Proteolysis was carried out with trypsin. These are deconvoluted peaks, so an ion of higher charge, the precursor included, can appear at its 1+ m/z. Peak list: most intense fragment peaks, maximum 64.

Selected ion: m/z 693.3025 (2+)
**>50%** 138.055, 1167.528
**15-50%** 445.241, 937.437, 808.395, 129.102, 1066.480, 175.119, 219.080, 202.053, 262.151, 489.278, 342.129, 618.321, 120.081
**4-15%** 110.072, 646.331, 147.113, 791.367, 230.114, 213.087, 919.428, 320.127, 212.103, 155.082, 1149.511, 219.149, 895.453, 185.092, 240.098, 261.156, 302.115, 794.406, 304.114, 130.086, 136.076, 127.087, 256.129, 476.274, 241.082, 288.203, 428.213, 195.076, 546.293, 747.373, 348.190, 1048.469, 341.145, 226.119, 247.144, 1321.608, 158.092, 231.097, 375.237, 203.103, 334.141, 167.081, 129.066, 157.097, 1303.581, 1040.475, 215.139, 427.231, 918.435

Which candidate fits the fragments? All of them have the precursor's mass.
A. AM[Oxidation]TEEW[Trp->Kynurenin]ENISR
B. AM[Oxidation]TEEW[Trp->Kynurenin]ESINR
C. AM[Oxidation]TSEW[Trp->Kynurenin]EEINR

The answer is A.

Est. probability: 0.90
Fragment annotation: 175.119 y1; 262.151 y2; 375.237 y3; 489.278 y4; 618.321 y5; 808.395 y6; 937.437 y7; 1066.480 y8; 1167.528 y9; 219.080 b2; 320.127 b3; 158.092 y1-NH3; 791.367 y6-NH3; 919.428 y7-H2O; 1048.469 y8-H2O; 1149.511 y9-H2O; 155.082 b2-CH4SO; 256.129 b3-CH4SO; 302.115 b3-H2O